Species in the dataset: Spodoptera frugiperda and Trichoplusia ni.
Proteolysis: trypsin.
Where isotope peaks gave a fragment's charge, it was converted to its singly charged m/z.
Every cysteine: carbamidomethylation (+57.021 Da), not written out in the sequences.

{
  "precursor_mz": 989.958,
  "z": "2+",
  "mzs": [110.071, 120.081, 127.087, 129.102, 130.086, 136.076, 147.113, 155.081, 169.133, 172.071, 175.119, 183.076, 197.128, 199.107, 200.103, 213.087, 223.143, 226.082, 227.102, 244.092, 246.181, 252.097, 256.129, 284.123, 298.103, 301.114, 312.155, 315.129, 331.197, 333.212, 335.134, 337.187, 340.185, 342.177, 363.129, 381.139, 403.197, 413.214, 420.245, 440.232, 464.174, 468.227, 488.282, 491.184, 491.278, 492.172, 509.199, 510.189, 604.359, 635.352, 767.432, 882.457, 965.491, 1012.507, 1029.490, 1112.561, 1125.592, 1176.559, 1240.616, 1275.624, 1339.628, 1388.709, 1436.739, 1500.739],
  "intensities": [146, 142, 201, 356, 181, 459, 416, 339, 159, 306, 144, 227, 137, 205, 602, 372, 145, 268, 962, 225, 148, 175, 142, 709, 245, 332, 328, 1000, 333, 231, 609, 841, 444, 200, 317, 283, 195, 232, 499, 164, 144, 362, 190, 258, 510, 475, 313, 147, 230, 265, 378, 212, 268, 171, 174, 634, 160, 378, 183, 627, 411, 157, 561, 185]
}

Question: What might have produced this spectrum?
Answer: ENGPELYFM(ox)DYLASSVK (confident, 99%)

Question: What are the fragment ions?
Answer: 120.081 -> Imm-F, 129.102 -> y1-H2O, 130.086 -> y1-NH3, 136.076 -> Imm-Y, 147.113 -> y1, 226.082 -> b2-H2O, 244.092 -> b2, 246.181 -> y2, 284.123 -> internal-GPE, 301.114 -> b3, 333.212 -> y3, 340.185 -> internal-PEL, 381.139 -> b4-NH3, 420.245 -> y4, 491.278 -> y5, 509.199 -> b5-H2O, 767.432 -> y7, 882.457 -> y8, 965.491 -> y9-CH4SO, 1029.490 -> y9, 1112.561 -> y10-CH4SO, 1176.559 -> y10, 1275.624 -> y11-CH4SO, 1339.628 -> y11, 1388.709 -> y12-CH4SO

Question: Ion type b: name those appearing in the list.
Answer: b2 and b3.

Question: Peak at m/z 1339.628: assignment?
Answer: m/z 1339.628 is assigned as y11, that is, the last 11 residues (YFMDYLASSVK), charge 1+.